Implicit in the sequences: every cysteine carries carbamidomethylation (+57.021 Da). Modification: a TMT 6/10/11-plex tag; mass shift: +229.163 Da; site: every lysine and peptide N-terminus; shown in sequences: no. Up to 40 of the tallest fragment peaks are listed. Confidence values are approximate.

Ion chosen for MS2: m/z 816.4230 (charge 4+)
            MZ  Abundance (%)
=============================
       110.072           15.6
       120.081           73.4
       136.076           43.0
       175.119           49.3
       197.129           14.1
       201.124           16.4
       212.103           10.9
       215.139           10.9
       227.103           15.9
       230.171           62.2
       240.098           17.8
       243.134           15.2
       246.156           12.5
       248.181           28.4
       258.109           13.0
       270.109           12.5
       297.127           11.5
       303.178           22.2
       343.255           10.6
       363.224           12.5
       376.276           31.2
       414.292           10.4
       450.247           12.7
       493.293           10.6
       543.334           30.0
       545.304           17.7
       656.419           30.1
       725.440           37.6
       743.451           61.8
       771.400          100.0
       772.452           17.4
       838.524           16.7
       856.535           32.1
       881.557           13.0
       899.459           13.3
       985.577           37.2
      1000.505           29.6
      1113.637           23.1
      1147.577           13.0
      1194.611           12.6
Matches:
- LAELSLEQLDATLSGDETFTQPELEQR (confident)
Formula: C138[13C]4H229N34[15N]O52
Error: +5.3 ppm
Protein's organism: Synechococcus elongatus
Measured neutral mass: 3261.663 Da
Assignments: 175.119 is y_1 | 303.178 is y_2 | 545.304 is y_4 | 771.400 is y_6 | 899.459 is y_7 | 1000.505 is y_8 | 1147.577 is y_9 | 343.255 is b_1 | 414.292 is b_2 | 543.334 is b_3 | 656.419 is b_4 | 743.451 is b_5 | 856.535 is b_6 | 985.577 is b_7 | 1113.637 is b_8 | 725.440 is b_5-H2O | 838.524 is b_6-H2O | 197.129 is internal TL-H2O | 201.124 is internal LS | 215.139 is internal TL | 227.103 is internal PE | 240.098 is internal EQ-H2O | 243.134 is internal EL | 258.109 is internal EQ | 120.081 is imm F | 230.171 is whole tag

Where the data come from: This one is from Synechococcus elongatus PCC 7942 = FACHB-805. Sample details: strain: PCC 7942; method: TMT labelling, nanoLC-MS/MS Q Exactive HF-X, HCD DDA; mixed conditions: uninduced, 2 h induced, 4 h induced degron system (3 replicates each). The proteins underwent trypsin digestion.